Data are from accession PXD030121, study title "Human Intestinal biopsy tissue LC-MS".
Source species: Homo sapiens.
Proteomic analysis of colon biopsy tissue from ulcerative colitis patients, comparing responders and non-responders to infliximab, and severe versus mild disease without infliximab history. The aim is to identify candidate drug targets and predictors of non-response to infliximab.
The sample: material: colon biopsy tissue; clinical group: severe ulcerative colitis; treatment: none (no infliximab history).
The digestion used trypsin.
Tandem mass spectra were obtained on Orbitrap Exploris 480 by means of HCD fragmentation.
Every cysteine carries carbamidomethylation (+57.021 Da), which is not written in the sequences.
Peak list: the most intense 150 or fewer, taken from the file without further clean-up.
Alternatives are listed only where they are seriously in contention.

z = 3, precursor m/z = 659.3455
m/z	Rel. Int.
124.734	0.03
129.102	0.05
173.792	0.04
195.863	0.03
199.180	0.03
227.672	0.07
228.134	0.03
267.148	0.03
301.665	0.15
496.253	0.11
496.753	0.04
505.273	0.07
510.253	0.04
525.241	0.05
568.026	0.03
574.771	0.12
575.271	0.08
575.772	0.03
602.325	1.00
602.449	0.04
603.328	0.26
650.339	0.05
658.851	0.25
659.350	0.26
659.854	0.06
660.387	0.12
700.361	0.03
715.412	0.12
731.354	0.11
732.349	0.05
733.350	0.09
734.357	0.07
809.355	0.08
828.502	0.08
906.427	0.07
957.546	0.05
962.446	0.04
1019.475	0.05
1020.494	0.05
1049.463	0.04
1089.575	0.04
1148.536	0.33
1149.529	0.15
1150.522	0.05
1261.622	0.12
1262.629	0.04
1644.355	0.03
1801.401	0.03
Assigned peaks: 602.33 [y6] | 1148.54 [b10] | 659.35 [parent³⁺] | 603.33 [y6 13C] | 301.67 [y6²⁺] | 1261.62 [b11] | 715.41 [y7] | 574.77 [b10²⁺] | 828.50 [y8] | 575.27 [b10²⁺ 13C] | 809.36 [b7] | 505.27 [y5] | 906.43 [b8] | 1019.48 [b9] | 957.55 [y9] | 510.25 [b4] | 1262.63 [b11 13C] | 575.77 [b10²⁺ 13C2]
Leading candidate: VWSHPSDPLEILPSGVSR
Match confidence: probable, 90%
Could also be: none
Modifications: none
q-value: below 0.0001
Neutral mass: 1975.015 Da
Residues whose order the peaks leave open: V1-H4, P5-D7, S14-R18